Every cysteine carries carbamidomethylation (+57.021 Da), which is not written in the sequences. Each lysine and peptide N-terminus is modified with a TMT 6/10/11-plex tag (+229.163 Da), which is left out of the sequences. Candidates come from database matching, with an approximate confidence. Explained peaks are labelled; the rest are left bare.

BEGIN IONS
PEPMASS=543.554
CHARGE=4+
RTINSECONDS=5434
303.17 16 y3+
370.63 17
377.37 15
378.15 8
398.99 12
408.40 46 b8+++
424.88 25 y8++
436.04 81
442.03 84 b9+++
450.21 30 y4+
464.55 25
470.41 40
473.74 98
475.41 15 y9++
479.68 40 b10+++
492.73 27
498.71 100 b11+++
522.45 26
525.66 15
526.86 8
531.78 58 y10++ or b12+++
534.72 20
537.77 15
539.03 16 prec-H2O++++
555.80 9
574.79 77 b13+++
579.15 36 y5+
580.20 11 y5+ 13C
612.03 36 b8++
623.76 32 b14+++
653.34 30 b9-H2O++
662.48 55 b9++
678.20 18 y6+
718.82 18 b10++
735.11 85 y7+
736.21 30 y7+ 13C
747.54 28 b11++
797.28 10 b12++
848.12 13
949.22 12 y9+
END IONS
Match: RFQPVHDLTIGVEFGAR
Certainty: very strong, 99%
Modified residues: only the fixed ones | Monoisotopic mass: 2170.1850 Da | Bonds covered: 7 of 16 | Order not fixed by the main ion series: R1-L8, G15-R17

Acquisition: The biological source of the sample is Mus musculus. enzyme=trypsin. The data were collected using CID fragmentation. Low-resolution MS/MS; allow 0.5 m/z on fragment masses.